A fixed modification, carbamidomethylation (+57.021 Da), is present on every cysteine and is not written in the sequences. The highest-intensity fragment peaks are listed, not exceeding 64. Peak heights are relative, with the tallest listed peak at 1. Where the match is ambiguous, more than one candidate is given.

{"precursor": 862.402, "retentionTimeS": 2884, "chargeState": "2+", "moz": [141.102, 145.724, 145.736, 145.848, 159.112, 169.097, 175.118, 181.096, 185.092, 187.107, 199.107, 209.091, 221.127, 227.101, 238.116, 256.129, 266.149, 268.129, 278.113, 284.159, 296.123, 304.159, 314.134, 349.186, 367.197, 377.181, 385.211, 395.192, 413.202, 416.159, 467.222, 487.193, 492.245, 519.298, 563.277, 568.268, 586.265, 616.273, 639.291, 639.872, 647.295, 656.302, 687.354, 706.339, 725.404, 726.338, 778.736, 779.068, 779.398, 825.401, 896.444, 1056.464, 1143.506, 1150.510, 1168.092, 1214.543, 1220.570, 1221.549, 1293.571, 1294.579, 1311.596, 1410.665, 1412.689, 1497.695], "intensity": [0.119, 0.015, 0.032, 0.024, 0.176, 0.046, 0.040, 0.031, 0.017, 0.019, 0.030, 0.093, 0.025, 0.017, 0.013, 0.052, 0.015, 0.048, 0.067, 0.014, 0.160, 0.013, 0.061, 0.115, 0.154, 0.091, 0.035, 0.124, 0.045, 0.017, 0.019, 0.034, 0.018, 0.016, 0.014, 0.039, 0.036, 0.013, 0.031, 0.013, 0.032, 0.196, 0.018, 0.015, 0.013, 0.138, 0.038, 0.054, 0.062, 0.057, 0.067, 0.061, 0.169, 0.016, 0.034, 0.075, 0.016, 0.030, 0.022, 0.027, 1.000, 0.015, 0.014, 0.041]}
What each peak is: {"y12": 1311.596, "y12 2+": 656.302, "int. SV-CO": 159.112, "y10": 1143.506, "b3-H2O": 296.123, "y6": 726.338, "b4-H2O": 395.192, "int. PA-CO": 141.102, "b2-H2O": 209.091, "y11": 1214.543, "y8": 896.444, "y9": 1056.464, "b3": 314.134, "y7": 825.401, "int. PAS": 256.129, "int. PA": 169.097, "b4": 413.202, "y14": 1497.695, "y1": 175.118, "y4": 568.268, "int. PASCAV": 586.265, "int. PASCA": 487.193, "y12-H2O 2+": 647.295, "a2": 199.107, "y12-NH3": 1294.579, "int. SV": 187.107, "y3": 467.222, "b5-H2O": 492.245, "int. PASC": 416.159, "b2": 227.101, "int. PS": 185.092, "y13": 1410.665, "int. PSV-H2O": 266.149, "b6-H2O": 563.277, "int. PSV": 284.159, "int. PAS-H2O": 238.116, "y2": 304.159}
First choice: EPSVPASCAVSATYER
Certainty: almost certain, 99%
Modifications: only the fixed ones
Elemental formula: C72H114N20O27S
Explained intensity: 75%
Bonds covered: 13 of 15
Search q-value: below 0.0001
From protein: La-related protein 4B (LARP4B, Q92615)
Precursor neutral mass: 1722.789 Da
Order not fixed by the main ion series: E1-P2, S11-A12

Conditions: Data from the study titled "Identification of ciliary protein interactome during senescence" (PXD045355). Species: Homo sapiens. Conditions of this sample: strain: RPTEC/TERT1; material: renal proximal tubular epithelial cells; genotype: APEX2 only; extract: streptavidin enrichment of biotinylated proteins. Proteins were subjected to digestion with trypsin. The peptides were measured on Q Exactive.